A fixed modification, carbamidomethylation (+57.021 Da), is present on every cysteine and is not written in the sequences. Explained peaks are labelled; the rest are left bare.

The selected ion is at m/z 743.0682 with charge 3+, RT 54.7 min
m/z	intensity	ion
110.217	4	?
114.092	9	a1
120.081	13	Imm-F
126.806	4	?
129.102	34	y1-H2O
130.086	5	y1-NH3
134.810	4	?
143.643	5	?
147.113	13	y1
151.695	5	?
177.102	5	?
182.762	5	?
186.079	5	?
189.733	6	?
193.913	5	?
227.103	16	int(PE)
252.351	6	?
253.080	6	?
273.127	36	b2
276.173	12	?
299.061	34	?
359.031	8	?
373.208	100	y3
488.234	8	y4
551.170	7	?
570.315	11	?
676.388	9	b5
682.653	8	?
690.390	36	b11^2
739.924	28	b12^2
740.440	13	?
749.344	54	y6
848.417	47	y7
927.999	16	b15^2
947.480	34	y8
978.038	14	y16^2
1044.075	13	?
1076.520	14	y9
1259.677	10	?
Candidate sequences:
#1 (+42.01)-VMFKKIKSFEVVFNDPEK [0.99]
Calculated monoisotopic mass: 2226.1759 Da | Matched intensity: 73% | Bond coverage: 9 of 17 | Species: Homo sapiens | Neutral mass: 2226.183 Da | Stretches of unproven order: V1-M2, F3-K5, I6-F9, F13-N14, P16-E17

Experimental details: Sample origin: Homo sapiens. The peptides result from digestion with trypsin. Precursor fragmentation: HCD.